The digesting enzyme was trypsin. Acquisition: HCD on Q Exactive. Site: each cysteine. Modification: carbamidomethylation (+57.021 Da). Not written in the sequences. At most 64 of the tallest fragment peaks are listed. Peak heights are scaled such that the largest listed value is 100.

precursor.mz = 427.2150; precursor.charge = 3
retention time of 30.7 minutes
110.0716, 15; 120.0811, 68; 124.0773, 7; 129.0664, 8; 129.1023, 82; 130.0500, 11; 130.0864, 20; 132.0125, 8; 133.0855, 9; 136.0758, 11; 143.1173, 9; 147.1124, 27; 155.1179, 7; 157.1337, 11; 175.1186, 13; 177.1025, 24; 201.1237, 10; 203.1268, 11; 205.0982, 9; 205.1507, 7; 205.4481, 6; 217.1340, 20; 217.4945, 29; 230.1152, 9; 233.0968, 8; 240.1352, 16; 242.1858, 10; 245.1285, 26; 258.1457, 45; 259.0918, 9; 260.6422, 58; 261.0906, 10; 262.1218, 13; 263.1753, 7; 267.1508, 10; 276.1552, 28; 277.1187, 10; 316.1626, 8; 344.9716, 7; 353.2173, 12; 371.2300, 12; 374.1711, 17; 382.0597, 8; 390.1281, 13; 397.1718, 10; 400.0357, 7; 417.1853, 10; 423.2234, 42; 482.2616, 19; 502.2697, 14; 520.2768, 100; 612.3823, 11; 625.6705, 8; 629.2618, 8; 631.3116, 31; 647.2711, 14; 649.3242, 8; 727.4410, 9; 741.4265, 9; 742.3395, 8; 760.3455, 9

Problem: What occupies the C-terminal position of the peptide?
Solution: K (lysine).

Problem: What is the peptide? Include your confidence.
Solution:
1. LKEMEEPFEK | near certain, 99%

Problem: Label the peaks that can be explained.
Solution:
y(1)+ 147.1124
y(2)+ 276.1552
y(3)+ 423.2234
y(4)+ 520.2768
y(4)++ 260.6422
y(5)+ 649.3242
b(2)+ 242.1858
b(3)+ 371.2300
b(4)+ 502.2697
b(5)+ 631.3116
b(5)++ 316.1626
y(1)-H2O+ 129.1023
y(1)-NH3+ 130.0864
y(2)-H2O+ 258.1457
b(3)-H2O+ 353.2173
b(6)-H2O+ 742.3395
internal-PF-CO 217.1340
internal-EM-CO 233.0968
internal-PF 245.1285
internal-EE 259.0918
internal-EM 261.0906
internal-FE 277.1187
internal-EPF 374.1711
imm(F) 120.0811

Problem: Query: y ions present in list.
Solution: y1, y2, y3, y4 and y5.

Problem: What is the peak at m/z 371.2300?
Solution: What appears at m/z 371.2300 is b(3)+, namely the first 3 residues (LKE), charge 1+.

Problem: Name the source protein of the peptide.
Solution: Adenylosuccinate lyase (ADSL, P30566), residues 275 to 284.